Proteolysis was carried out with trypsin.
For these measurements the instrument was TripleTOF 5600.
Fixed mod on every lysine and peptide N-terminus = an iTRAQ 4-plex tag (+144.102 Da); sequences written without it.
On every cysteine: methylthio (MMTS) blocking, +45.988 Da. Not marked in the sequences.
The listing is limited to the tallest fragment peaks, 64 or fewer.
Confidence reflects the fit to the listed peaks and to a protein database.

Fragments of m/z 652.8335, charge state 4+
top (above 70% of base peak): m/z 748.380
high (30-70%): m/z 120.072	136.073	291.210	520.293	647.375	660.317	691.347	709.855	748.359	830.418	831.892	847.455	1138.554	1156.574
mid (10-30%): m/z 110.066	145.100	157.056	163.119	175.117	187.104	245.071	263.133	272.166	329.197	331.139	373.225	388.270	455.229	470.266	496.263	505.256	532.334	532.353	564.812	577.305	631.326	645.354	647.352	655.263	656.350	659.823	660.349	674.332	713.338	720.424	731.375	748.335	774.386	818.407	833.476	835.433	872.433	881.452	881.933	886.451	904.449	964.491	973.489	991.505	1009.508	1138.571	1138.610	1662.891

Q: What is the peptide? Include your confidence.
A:
#1 KDDTSSSFYVEDVVGNGFTPR | 90%

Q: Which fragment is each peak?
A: y1 at 175.117; y2 at 272.166; y3 at 373.225; y4 at 520.293; y5 at 577.305; y6 at 691.347; y7 at 748.380; y8 at 847.455; b2 at 532.334; b3 at 647.352; b5 at 835.433; b7 at 1009.508; b7^2 at 505.256; b8 at 1156.574; b9^2 at 660.317; b10^2 at 709.855; b11^2 at 774.386; b12^2 at 831.892; y6-NH3 at 674.332; y8-NH3 at 830.418; b4-NH3 at 731.375; b5-NH3 at 818.407; b6-H2O at 904.449; b7-H2O at 991.505; b8-H2O at 1138.554; b13-H2O^2 at 872.433; immonium Y at 136.073

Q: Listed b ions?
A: b2, b3, b5, b7, b8, b9, b10, b11 and b12.

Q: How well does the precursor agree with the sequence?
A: Against the calculated m/z of 652.8247, the error is +13.5 ppm.

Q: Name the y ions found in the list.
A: y1, y2, y3, y4, y5, y6, y7 and y8.

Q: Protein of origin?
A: Probable methyltransferase PMT1 (At3g23300, Q8H118), residues 57 to 77 (not unique: other genes encoding it, 1).